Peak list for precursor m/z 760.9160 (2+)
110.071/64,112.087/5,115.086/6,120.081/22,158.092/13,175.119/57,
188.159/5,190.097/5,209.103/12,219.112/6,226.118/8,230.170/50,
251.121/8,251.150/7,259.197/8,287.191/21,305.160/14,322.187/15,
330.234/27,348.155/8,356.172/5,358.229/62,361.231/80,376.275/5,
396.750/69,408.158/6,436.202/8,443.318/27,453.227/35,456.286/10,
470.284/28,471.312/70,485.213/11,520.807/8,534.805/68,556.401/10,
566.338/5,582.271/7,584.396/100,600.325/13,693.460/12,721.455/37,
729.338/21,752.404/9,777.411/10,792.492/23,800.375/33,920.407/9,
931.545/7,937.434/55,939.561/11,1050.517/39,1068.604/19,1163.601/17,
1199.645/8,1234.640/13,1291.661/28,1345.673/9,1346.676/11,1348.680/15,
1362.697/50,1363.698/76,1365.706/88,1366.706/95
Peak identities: immonium H at 110.071, immonium R-NH3 at 112.087, immonium F at 120.081, y(1)-NH3 at 158.092, y(1) at 175.119, HA internal at 209.103, AF internal at 219.112, whole tag at 230.170, LH internal at 251.150, a(1) at 259.197, b(1) at 287.191, y(2)-NH3 at 305.160, y(2) at 322.187, a(2) at 330.234, AFE internal at 348.155, y(5)-H2O++ at 356.172, b(2) at 358.229, b(5)++ at 361.231, b(6)++ at 396.750, FEM internal at 408.158, y(3)-NH3 at 436.202, a(3) at 443.318, y(3) at 453.227, b(7)++ at 470.284, b(3) at 471.312, HAFE internal at 485.213, b(8)++ at 534.805, a(4) at 556.401, y(4) at 582.271, b(4) at 584.396, b(9)++ at 600.325, a(5) at 693.460, b(5) at 721.455, y(5) at 729.338, precursor-NH3++ at 752.404, b(6) at 792.492, y(6) at 800.375, y(7)-NH3 at 920.407, y(7) at 937.434, b(7) at 939.561, y(8) at 1050.517, b(8) at 1068.604, y(9) at 1163.601, b(9) at 1199.645, y(10) at 1234.640
Candidates:
1) [TMT6plex]-GAILHAFEMFR	99%
Modifications: a TMT 6/10/11-plex tag on the N-terminus; Elemental formula: C68[13C]4H110N17[15N]O16S; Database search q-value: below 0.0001; Species: Mus musculus; Neutral mass: 1519.817 Da

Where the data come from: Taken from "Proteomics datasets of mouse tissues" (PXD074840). This sample is of Mus musculus origin. Tissue-resolved proteome and N-glycoproteome atlas of adult male and female C57BL/6N mice across many tissues. Each tissue was analysed as a TMT 11-plex set of five males and five females plus a pooled reference. Cleavage enzyme: trypsin. Instrument and fragmentation method: Orbitrap Exploris 240, HCD.